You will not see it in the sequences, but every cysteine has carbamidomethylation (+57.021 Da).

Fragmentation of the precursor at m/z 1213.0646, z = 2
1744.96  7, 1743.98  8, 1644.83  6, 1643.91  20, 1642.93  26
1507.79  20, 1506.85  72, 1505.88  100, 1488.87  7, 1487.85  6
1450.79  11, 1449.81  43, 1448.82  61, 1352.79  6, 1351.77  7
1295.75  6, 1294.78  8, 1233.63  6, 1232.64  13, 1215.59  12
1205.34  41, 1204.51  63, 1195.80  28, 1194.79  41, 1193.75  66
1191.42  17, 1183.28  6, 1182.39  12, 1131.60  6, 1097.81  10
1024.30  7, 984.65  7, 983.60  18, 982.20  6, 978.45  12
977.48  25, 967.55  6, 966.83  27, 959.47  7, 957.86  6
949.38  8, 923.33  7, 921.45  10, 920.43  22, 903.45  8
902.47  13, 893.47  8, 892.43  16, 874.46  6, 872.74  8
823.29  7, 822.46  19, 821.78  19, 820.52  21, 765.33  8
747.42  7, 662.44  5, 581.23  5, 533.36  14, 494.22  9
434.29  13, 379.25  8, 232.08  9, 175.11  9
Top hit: CAFDSTTHGPGTPLYGTEVGTTR, almost certain, 99%
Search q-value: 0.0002
Source protein: Mitochondrial processing peptidase, beta subunit, putative (Tb05.28F8.230, Q57W51)
Protein positions: 177-199
Taxon: Trypanosoma brucei
Measured neutral mass: 2424.115 Da
Order not fixed by the main ion series: C1-A2, P13-L14, G16-T17, G20-T22
Peak labels: y1 = 175.11 | b2 = 232.08 | b3 = 379.25 | y4 = 434.29 | b4 = 494.22 | y5 = 533.36 | b5 = 581.23 | y6 = 662.44 | b7-H2O = 765.33 | y8 = 820.52 | y17(2+) = 872.74 | a8 = 892.43 | b8-H2O = 902.47 | b8 = 920.43 | b8 isotope = 921.45 | y18(2+) = 923.33 | a9 = 949.38 | b9-H2O = 959.47 | y19(2+) = 966.83 | b9 = 977.48 | b9 isotope = 978.45 | y9 = 983.60 | y9 isotope = 984.65 | y20(2+) = 1024.30 | y21(2+) = 1097.81 | b11 = 1131.60 | y11 = 1193.75 | y11 isotope = 1194.79 | parent-H2O(2+) = 1204.51 | b12-NH3 = 1215.59 | b12 = 1232.64 | b12 isotope = 1233.63 | y12 = 1294.78 | y12 isotope = 1295.75 | y13 = 1351.77 | y13 isotope = 1352.79 | y14 = 1448.82 | y14 isotope = 1449.81 | y15-H2O = 1487.85 | y15-NH3 = 1488.87 | y15 = 1505.88 | y15 isotope = 1506.85 | y16 = 1642.93 | y16 isotope = 1643.91 | y17 = 1743.98 | y17 isotope = 1744.96

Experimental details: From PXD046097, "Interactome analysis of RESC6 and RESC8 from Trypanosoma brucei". The sample under study is from Trypanosoma brucei. Sample details: strain: procyclic form 29-13; material: mitochondrial extract; extract: streptavidin pulldown of biotinylated proteins; genotype: RESC8-TurboID, RESC14 RNAi. The proteins were cleaved with trypsin. Acquisition: HCD on Orbitrap Fusion Lumos. Low-resolution MS/MS; allow 0.5 m/z on fragment masses.